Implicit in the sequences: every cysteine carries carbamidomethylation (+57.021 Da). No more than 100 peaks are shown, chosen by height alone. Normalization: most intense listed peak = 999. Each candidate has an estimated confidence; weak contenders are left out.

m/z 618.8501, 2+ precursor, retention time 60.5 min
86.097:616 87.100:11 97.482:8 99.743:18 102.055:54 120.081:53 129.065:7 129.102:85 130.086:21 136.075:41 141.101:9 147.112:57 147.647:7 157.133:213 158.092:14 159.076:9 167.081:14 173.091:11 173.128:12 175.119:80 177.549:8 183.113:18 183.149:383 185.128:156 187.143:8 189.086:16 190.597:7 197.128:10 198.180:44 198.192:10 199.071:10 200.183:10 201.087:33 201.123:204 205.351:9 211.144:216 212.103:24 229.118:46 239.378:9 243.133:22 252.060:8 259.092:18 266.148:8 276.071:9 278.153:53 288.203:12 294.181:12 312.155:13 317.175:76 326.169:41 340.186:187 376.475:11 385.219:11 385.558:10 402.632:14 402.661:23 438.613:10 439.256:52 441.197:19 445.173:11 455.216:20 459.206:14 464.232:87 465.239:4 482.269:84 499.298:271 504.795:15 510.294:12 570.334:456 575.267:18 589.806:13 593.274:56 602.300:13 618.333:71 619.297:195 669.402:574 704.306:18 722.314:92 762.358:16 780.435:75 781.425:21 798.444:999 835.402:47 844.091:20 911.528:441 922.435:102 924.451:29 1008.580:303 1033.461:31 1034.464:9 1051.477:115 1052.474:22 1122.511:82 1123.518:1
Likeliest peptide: DLPLEVAPNLR (confidence 99%)
Modified residues: none
Chemical formula: C55H93N15O17
Bond coverage: 8 of 10
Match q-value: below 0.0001
Protein match: Cysteine and histidine-rich domain (Chord)-containing, zinc binding protein, putative (G4LYA2)
Location: 111-121
Organism: Schistosoma mansoni
Measured neutral mass: 1235.686 Da
Interpreted peaks: 798.444 = y7 | 86.097 = imm L/I | 669.402 = y6 | 570.334 = y5 | 911.528 = y8 | 183.149 = internal LP-28 | 1008.580 = y9 | 499.298 = y4 | 211.144 = internal LP | 201.123 = a2 | 340.186 = internal PLE | 482.269 = y4-17 | 175.119 = y1 | 780.435 = y7-18 | 102.055 = imm E | 439.256 = b4 | 229.118 = b2 | 326.169 = b3 | 212.103 = internal PN | 243.133 = internal LE | 781.425 = y7-17 | 504.795 = y9(2+) | 158.092 = y1-17 | 510.294 = internal PLEVA | 288.203 = y2 | 87.100 = imm L/I iso1 | 385.219 = y3-17
Probable second peptide in the scan: LAESLEEWMK (2+, m/z 618.30): 147.112 = y1 | 185.128 = b2 | 278.153 = y2 | 464.232 = y3 | 593.274 = y4 | 722.314 = y5 | 835.402 = y6 | 922.435 = y7 | 1051.477 = y8 | 1122.511 = y9

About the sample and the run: The analysed material came from Schistosoma mansoni. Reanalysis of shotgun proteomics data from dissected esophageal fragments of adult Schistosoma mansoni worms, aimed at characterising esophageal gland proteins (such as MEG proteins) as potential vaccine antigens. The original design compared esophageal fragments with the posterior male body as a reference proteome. Recorded for this sample: material: esophageal fragment of adult worm; time: adult, 45 days after mouse infection. Digestion protease: trypsin. Source instrument: Q Exactive HF.